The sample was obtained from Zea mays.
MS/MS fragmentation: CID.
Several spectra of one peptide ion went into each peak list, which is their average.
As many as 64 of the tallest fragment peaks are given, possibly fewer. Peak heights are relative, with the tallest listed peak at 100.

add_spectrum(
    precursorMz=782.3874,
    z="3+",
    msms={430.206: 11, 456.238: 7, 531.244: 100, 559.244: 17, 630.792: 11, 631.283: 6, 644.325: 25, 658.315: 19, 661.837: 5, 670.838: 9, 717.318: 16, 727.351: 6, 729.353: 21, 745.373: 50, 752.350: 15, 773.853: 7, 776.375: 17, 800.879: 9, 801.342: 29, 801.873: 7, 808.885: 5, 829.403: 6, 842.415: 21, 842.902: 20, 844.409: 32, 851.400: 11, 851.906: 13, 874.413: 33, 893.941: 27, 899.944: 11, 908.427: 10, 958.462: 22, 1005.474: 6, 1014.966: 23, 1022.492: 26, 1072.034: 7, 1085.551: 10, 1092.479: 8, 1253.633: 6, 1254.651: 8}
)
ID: AMVQEVAIKDPASMETLPSDGR
ID confidence: 0.99
Next best: none found
Modifications: none
Formula: C98H165N27O35S2
Share of listed intensity explained: 77%
Order not shown by the fragments: A1-M2, K9-D10, P11-A12, P18-R22
Ion assignments:
531.244,y5
644.325,y6
745.373,y7
874.413,y8
1092.479,y10
630.792,y12 2+
752.350,y14 2+
808.885,y15 2+
844.409,y16 2+
893.941,y17 2+
958.462,y18 2+
1022.492,y19 2+
1072.034,y20 2+
430.206,b4
559.244,b5
658.315,b6
729.353,b7
1085.551,b10
1253.633,b12
670.838,b13 2+
800.879,b15 2+
851.400,b16 2+
661.837,b13-H2O 2+
776.375,precursor-H2O 3+
456.238,int VQEV
631.283,y12 2+ isotope
851.906,b16 2+ isotope
1254.651,b12 isotope